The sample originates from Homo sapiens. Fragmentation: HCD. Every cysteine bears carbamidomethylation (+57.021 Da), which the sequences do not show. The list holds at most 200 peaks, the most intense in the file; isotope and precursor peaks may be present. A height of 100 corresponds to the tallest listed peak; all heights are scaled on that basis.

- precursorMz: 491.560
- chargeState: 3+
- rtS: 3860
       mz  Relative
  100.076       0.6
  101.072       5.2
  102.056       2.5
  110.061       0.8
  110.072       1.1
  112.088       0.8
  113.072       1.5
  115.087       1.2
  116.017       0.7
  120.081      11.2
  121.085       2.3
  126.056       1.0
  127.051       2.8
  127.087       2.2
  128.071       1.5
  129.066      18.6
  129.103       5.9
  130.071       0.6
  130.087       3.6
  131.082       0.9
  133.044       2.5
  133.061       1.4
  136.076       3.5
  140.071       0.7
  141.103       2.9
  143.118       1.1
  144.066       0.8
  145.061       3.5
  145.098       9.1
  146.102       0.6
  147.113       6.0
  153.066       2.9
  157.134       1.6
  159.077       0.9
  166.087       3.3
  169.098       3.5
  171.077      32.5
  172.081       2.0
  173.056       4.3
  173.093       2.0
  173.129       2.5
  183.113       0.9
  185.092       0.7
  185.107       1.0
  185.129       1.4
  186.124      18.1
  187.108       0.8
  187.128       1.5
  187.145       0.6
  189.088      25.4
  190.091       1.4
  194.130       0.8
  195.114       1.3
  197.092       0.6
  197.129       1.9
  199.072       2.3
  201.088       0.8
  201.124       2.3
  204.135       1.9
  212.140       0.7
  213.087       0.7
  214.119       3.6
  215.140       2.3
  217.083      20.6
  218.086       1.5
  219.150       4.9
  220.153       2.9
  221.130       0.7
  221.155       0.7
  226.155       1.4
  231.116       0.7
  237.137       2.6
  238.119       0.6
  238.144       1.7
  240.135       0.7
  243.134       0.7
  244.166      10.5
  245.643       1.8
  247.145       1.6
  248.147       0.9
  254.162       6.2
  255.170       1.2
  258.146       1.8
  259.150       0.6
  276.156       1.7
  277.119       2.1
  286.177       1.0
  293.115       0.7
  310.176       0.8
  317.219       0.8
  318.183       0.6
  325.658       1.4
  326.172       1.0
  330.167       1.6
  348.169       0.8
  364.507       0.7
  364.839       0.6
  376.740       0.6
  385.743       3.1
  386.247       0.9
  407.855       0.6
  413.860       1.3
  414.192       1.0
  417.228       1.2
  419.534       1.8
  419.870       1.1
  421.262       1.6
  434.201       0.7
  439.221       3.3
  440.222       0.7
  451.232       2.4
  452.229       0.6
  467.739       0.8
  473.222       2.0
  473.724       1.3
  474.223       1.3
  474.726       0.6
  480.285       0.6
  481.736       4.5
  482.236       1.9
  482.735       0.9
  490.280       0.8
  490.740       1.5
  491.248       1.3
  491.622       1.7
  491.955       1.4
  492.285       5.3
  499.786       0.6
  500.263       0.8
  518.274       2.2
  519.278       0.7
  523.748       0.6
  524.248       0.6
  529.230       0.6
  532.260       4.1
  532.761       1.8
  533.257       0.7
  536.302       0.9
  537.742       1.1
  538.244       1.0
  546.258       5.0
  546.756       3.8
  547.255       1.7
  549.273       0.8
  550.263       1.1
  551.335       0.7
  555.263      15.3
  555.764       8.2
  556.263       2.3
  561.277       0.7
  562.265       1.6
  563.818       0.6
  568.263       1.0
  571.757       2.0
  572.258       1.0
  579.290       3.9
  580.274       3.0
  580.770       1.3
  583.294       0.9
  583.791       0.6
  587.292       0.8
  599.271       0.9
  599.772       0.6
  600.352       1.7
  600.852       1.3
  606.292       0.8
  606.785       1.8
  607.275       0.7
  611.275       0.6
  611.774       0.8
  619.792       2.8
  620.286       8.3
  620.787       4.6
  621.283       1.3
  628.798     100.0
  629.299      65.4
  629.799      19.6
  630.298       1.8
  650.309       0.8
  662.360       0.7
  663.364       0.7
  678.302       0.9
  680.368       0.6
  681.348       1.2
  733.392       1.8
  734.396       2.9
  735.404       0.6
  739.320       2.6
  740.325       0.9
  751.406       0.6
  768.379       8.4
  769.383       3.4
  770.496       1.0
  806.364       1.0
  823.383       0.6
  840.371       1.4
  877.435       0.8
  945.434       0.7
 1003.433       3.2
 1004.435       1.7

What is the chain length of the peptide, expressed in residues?
Peptide length = 11 residues.

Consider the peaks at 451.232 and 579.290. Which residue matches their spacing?
The interval measures 128.058 and matches glutamine (Q), residue mass 128.059.

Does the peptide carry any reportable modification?
No reportable modification.

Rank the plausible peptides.
TDPRYTCQREF
Probability correct: 99%
Next best: -

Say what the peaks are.
101.072 → immonium Q
102.056 → immonium E
112.088 → immonium R-NH3
120.081 → immonium F
121.085 → immonium F M+1
133.044 → immonium C(cam)
136.076 → immonium Y
166.087 → y(1)
185.092 → internal DP-CO
189.088 → a(2)
190.091 → a(2) M+1
199.072 → b(2)-H2O
213.087 → internal DP
217.083 → b(2)
218.086 → b(2) M+1
254.162 → internal PR
277.119 → y(2)-H2O
417.228 → internal PRY
419.534 → y(9)(3+)
419.870 → y(9)(3+) M+1
434.201 → y(3)-NH3
451.232 → y(3)
452.229 → b(4)-H2O
518.274 → internal PRYT
519.278 → internal PRYT M+1
561.277 → y(4)-H2O
562.265 → y(4)-NH3
571.757 → y(8)-NH3(2+)
572.258 → y(8)-NH3(2+) M+1
579.290 → y(4)
580.274 → y(8)(2+)
580.770 → y(8)(2+) M+1
619.792 → y(9)-H2O(2+)
620.286 → y(9)-NH3(2+)
620.787 → y(9)-NH3(2+) M+1
621.283 → y(9)-NH3(2+) M+2
628.798 → y(9)(2+)
629.299 → y(9)(2+) M+1
629.799 → y(9)(2+) M+2
630.298 → y(9)(2+) M+3
678.302 → internal PRYTC
739.320 → y(5)
740.325 → y(5) M+1
806.364 → internal PRYTCQ
840.371 → y(6)
1003.433 → y(7)
1004.435 → y(7) M+1